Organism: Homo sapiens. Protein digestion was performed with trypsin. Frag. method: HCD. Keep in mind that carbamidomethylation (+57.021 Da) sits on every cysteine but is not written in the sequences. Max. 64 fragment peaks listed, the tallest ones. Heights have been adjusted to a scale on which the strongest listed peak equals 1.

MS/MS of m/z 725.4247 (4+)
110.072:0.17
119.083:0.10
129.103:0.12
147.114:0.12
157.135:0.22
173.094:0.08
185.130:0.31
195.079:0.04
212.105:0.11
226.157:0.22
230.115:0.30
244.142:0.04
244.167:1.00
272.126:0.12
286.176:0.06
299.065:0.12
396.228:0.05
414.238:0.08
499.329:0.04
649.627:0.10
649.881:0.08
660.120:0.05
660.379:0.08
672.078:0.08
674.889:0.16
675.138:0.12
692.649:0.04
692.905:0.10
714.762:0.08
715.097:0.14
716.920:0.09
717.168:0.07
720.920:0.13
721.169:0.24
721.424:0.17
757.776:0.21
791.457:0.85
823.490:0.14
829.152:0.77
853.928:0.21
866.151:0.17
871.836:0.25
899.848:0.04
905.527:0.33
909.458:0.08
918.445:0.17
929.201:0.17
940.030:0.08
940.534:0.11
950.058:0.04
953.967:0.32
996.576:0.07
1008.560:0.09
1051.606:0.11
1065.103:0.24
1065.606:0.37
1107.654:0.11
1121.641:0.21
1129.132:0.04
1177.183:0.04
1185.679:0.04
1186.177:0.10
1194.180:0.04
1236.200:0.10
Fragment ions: 147.11 = y1 +K, 244.17 = y2 +P, 714.76 = y18^3, 757.78 = y19^3 +E, 791.46 = y20^3 +T, 829.15 = y21^3 +L, 871.84 = y22^3 +Q, 905.53 = y23^3 +T, 929.20 = y24^3 +A, 185.13 = b2 +LA, 286.18 = b3 +T, 414.24 = b4 +Q, 129.10 = y1-H2O, 226.16 = y2-H2O, 396.23 = b4-H2O, 1194.18 = b21-H2O^2, 157.14 = a2, 720.92 = p-H2O^4, 721.17 = p-NH3^4, 173.09 = internal AT, 212.11 = internal TQ-H2O, 230.12 = internal TQ, 110.07 = imm. H, 715.10 = y18^3 isotope, 721.42 = p-NH3^4 isotope
Suggested sequence: LATQLTEEEQIRIAQRIGLIQHLPK
Certainty: probable, 90%
Other possibilities: none close
PTMs: none
Error: +8.5 ppm
Share of listed intensity explained: 59%
Cleavages seen: 9 of 24
Protein match: RING finger protein 11 (RNF11, Q9Y3C5)
Observed mass: 2897.670 Da
Residues whose order the peaks leave open: E8-L23